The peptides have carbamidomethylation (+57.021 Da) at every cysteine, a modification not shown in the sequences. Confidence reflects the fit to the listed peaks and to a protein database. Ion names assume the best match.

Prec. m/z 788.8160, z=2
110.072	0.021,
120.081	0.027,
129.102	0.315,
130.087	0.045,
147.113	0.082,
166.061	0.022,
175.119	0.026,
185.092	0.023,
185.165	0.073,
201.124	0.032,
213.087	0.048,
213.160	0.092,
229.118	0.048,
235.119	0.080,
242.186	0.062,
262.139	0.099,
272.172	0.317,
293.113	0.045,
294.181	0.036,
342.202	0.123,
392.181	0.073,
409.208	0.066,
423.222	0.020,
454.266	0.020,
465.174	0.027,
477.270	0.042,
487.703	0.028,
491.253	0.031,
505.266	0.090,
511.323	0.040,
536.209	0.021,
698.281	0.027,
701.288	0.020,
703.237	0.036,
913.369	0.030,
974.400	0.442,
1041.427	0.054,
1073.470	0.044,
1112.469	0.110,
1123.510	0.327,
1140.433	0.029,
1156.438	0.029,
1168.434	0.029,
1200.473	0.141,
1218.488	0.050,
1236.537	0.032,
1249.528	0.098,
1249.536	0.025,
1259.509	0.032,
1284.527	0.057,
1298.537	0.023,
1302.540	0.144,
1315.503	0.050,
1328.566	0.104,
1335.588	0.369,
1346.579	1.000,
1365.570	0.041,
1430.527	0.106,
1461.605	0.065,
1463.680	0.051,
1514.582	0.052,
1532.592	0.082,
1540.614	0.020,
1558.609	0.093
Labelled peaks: -
Candidate sequences: unidentified

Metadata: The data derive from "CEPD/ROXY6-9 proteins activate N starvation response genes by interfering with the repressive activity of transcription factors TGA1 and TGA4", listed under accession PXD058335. Sample: Arabidopsis thaliana. Recorded for this sample: strain: Col-0; material: root; treatment: biotin 150 µM, 1 h; extract: streptavidin pull-down of biotinylated proteins. Proteolysis: trypsin. Spectrometer: Q Exactive HF. These are deconvoluted peaks, so an ion of higher charge, the precursor included, can appear at its 1+ m/z.